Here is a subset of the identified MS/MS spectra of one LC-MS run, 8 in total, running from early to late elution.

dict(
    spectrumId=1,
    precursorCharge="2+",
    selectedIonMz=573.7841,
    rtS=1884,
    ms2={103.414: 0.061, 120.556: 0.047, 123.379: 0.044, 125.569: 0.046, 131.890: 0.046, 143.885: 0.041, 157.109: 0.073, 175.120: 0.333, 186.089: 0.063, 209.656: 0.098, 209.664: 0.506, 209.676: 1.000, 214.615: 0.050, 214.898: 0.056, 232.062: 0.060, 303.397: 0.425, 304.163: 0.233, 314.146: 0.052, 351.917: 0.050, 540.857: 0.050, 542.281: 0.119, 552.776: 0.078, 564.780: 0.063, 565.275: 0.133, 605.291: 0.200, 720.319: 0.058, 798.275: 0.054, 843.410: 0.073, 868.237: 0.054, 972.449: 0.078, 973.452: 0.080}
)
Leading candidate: RRNDTAEER [0.95]
Chemical formula: C43H75N19O18; Cleavages seen: 4 of 8
Fragment ions: 157.11 -> y1-H2O, 175.12 -> y1, 304.16 -> y2, 542.28 -> b4, 564.78 -> prec-H2O++, 565.28 -> prec-NH3++, 605.29 -> y5, 720.32 -> y6, 843.41 -> b7, 972.45 -> b8, 973.45 -> b8 13C

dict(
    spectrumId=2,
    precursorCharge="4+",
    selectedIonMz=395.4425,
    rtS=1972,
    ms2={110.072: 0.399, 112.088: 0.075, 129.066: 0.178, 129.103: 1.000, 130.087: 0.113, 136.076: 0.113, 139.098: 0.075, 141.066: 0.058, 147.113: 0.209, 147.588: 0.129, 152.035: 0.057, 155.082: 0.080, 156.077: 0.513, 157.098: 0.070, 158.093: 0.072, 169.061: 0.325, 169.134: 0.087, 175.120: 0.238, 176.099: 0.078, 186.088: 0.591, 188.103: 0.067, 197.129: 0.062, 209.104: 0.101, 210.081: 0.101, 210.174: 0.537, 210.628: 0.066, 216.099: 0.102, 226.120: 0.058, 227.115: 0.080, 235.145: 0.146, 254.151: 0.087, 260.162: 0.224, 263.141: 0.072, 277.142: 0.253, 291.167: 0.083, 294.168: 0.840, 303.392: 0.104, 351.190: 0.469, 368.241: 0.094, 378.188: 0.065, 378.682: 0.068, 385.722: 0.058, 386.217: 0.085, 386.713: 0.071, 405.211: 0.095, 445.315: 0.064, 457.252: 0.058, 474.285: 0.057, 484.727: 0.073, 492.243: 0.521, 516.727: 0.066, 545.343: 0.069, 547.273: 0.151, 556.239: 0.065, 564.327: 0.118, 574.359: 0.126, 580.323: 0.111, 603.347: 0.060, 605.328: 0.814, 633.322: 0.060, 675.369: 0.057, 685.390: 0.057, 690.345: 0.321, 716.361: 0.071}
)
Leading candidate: RHGPVGSGM(+15.99)KEEAAH [0.90]
Chemical formula: C64H103N23O22S; Cleavages seen: 6 of 14; Protein's organism: Drosophila melanogaster
Fragment ions: 110.07 -> H immonium, 112.09 -> R-NH3 immonium, 147.59 -> b2++, 156.08 -> y1, 176.10 -> b3++, 209.10 -> y2-H2O, 227.12 -> y2, 254.15 -> internal GPV, 277.14 -> b2-NH3, 294.17 -> b2, 351.19 -> b3, 484.73 -> y10-CH4SO++, 516.73 -> y10++, 556.24 -> y5

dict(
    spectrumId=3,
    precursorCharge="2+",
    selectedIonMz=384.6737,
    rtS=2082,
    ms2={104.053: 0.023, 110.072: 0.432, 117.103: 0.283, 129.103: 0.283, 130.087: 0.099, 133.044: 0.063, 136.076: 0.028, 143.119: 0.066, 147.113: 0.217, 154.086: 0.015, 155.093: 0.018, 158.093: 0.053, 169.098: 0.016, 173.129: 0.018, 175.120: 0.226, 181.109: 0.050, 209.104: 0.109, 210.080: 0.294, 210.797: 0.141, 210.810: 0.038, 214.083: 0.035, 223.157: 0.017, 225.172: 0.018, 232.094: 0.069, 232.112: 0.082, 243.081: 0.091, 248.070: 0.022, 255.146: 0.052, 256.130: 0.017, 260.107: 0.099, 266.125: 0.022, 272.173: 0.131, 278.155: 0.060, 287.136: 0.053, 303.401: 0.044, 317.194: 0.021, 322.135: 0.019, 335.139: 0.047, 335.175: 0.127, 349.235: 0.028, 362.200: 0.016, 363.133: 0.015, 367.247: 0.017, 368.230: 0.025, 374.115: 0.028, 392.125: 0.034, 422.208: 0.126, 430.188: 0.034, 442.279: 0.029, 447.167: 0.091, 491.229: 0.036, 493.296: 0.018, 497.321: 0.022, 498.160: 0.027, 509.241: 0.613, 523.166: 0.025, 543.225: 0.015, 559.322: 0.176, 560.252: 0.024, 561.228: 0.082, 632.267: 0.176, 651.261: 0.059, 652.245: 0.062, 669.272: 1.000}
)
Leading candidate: VC(+57.02)SSGMK [0.99]
Chemical formula: C29H53N9O11S2; Cleavages seen: 6 of 6; Protein's organism: Drosophila melanogaster
Fragment ions: 104.05 -> M immonium, 129.10 -> y1-H2O, 130.09 -> y1-NH3, 133.04 -> C(cam) immonium, 147.11 -> y1, 214.08 -> internal SSG-H2O, 232.09 -> internal SSG, 232.11 -> a2, 248.07 -> internal C(+57.02)S, 260.11 -> b2, 278.16 -> y2, 335.14 -> y6++, 335.18 -> y3, 363.13 -> internal SSGM, 392.13 -> internal C(+57.02)SSG, 422.21 -> y4, 491.23 -> y5-H2O, 509.24 -> y5, 651.26 -> y6-H2O, 652.25 -> y6-NH3, 669.27 -> y6

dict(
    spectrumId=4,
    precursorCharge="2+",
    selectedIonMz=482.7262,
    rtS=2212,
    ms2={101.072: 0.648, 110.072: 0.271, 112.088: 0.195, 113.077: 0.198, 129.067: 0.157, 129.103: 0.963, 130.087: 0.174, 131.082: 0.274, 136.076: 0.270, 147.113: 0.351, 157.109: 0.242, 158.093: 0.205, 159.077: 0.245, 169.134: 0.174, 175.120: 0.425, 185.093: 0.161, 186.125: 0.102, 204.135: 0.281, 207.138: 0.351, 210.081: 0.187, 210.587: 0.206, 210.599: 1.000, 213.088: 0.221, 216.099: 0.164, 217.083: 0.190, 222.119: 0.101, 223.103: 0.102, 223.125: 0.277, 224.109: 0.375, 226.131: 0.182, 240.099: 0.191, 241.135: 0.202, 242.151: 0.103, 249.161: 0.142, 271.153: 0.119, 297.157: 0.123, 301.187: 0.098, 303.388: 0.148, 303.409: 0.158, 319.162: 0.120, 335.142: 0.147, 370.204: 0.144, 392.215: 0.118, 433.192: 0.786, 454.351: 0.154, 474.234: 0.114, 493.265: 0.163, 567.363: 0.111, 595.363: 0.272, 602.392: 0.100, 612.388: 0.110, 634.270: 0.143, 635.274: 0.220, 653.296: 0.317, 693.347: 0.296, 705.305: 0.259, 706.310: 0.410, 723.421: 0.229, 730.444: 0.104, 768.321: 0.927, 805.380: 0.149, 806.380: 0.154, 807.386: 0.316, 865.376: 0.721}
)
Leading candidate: VPDC(+57.02)TGTSK [0.99]
Chemical formula: C38H65N11O16S; Cleavages seen: 6 of 8
Fragment ions: 129.10 -> y1-H2O, 130.09 -> y1-NH3, 147.11 -> y1, 169.13 -> a2, 392.22 -> y4, 433.19 -> y8++, 493.27 -> y5, 653.30 -> y6, 768.32 -> y7, 865.38 -> y8

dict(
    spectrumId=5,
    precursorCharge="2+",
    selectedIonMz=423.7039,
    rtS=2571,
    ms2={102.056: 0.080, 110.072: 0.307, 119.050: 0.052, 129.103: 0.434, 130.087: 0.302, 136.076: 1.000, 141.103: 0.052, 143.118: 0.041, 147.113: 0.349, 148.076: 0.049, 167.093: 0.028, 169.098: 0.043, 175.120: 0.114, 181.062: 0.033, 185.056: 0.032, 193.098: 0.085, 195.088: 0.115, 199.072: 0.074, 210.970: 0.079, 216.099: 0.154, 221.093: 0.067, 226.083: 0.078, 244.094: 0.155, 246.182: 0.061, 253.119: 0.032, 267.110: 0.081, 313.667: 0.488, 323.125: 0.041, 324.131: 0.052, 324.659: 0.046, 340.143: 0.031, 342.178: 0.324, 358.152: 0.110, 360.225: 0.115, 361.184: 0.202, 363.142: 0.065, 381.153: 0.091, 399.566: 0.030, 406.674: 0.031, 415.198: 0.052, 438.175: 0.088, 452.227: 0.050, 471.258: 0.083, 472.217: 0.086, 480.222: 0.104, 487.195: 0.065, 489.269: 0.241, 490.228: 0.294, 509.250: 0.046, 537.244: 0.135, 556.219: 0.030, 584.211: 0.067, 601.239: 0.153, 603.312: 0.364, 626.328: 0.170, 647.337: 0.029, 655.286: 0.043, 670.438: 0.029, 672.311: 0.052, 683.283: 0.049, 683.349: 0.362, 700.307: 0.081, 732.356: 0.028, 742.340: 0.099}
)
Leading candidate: NELEGER [0.98]
Chemical formula: C33H55N11O15; Cleavages seen: 5 of 6; Protein's organism: Drosophila melanogaster
Fragment ions: 102.06 -> E immonium, 175.12 -> y1, 216.10 -> a2, 226.08 -> b2-H2O, 244.09 -> b2, 361.18 -> y3, 472.22 -> y4-H2O, 490.23 -> y4, 603.31 -> y5, 732.36 -> y6

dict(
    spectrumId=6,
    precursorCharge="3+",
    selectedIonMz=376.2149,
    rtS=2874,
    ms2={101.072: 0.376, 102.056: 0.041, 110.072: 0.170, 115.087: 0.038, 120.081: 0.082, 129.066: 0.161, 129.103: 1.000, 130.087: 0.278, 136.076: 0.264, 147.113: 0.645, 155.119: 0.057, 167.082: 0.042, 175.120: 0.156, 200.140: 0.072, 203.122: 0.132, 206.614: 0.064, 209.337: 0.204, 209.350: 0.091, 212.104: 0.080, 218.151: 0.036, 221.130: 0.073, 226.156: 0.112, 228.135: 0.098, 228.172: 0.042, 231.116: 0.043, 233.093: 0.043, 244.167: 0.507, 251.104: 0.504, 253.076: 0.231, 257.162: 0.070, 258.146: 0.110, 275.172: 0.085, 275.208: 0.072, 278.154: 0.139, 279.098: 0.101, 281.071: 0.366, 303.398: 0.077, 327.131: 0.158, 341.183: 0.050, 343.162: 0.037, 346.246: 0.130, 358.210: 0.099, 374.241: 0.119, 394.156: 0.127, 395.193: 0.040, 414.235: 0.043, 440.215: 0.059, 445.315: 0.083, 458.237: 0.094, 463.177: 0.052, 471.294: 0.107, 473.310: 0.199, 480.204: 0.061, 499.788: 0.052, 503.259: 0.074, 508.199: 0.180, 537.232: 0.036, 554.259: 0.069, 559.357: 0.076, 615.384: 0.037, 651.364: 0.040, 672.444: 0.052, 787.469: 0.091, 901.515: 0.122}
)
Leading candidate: GAPNDINVAKK [0.99]
Chemical formula: C48H83N15O16; Cleavages seen: 9 of 10
Fragment ions: 101.07 -> a2, 129.07 -> b2, 129.10 -> y1-H2O, 130.09 -> y1-NH3, 147.11 -> y1, 275.21 -> y2, 327.13 -> internal PND, 343.16 -> internal NDI, 346.25 -> y3, 440.22 -> internal PNDI, 445.32 -> y4, 499.79 -> y9++, 554.26 -> internal PNDIN, 559.36 -> y5, 672.44 -> y6, 787.47 -> y7, 901.52 -> y8

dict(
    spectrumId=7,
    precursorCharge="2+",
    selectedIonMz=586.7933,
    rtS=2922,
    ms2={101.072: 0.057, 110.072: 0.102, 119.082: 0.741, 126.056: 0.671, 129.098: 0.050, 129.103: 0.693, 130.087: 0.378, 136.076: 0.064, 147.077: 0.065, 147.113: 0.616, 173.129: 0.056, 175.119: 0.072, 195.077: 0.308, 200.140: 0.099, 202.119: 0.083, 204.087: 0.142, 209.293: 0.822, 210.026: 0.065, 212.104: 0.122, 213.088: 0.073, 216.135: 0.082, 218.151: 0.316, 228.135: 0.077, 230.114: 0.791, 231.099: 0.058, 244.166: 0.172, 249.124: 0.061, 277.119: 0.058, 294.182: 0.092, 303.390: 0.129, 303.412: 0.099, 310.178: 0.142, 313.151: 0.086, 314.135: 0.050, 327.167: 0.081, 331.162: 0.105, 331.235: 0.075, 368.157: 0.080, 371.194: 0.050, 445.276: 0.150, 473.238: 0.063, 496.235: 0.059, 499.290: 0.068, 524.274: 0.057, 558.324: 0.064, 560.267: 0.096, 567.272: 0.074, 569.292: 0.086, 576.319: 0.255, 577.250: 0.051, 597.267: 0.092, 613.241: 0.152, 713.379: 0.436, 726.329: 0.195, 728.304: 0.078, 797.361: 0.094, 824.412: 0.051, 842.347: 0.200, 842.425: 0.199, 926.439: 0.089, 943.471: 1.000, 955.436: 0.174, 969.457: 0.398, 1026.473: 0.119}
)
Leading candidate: TQTEHMNLAK [0.99]
Chemical formula: C48H81N15O17S; Cleavages seen: 8 of 9; Protein's organism: Drosophila melanogaster
Fragment ions: 101.07 -> Q immonium, 110.07 -> H immonium, 129.10 -> y1-H2O, 130.09 -> y1-NH3, 147.11 -> y1, 200.14 -> y2-H2O, 202.12 -> a2, 212.10 -> b2-H2O, 213.09 -> b2-NH3, 218.15 -> y2, 228.14 -> internal NL, 230.11 -> b2, 231.10 -> internal TE, 313.15 -> b3-H2O, 314.14 -> b3-NH3, 331.16 -> b3, 331.24 -> y3, 368.16 -> internal TEH, 445.28 -> y4, 496.24 -> internal HMNL, 576.32 -> y5, 597.27 -> b5, 713.38 -> y6, 728.30 -> b6, 824.41 -> y7-H2O, 842.35 -> b7, 842.43 -> y7, 926.44 -> y8-NH3, 943.47 -> y8, 955.44 -> b8, 1026.47 -> b9

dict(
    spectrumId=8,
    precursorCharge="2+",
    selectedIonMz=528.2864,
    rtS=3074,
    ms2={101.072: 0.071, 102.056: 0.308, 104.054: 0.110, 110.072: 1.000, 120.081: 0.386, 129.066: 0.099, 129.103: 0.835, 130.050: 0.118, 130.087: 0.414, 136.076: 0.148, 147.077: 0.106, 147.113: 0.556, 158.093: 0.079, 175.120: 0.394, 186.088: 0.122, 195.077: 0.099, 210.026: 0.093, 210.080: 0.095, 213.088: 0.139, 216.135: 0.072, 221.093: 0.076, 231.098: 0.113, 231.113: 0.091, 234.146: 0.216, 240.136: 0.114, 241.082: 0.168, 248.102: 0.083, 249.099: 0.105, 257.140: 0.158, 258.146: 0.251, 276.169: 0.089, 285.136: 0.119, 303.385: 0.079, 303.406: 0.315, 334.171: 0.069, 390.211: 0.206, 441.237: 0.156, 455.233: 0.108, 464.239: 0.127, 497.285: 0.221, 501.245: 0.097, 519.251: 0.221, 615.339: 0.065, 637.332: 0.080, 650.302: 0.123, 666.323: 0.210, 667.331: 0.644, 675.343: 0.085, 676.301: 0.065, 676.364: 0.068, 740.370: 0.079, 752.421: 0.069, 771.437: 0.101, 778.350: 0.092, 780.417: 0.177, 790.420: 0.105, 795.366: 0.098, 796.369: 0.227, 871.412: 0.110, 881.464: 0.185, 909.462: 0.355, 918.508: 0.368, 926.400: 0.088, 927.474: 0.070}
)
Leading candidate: HFRPEIEK [0.99]
Chemical formula: C48H74N14O13; Cleavages seen: 6 of 7; Protein's organism: Drosophila melanogaster
Fragment ions: 102.06 -> E immonium, 110.07 -> H immonium, 120.08 -> F immonium, 129.10 -> y1-H2O, 130.09 -> y1-NH3, 147.11 -> y1, 257.14 -> a2, 258.15 -> y2-H2O, 285.14 -> b2, 334.17 -> b5++, 441.24 -> b3, 455.23 -> b7++, 615.34 -> y5, 650.30 -> b5-NH3, 667.33 -> b5, 752.42 -> a6, 771.44 -> y6, 780.42 -> b6, 881.46 -> a7, 909.46 -> b7, 918.51 -> y7
Apparently also in the isolation window: EEEFENTR/2 at m/z 527.23, with 175.12 -> y1, 276.17 -> y2, 390.21 -> y3, 519.25 -> y4, 666.32 -> y5, 795.37 -> y6

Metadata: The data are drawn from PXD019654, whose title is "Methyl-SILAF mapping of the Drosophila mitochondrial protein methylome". Sample from Drosophila melanogaster. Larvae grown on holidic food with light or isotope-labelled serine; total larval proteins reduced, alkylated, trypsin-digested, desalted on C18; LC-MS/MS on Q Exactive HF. Protease: trypsin. How were the ions fragmented? By HCD.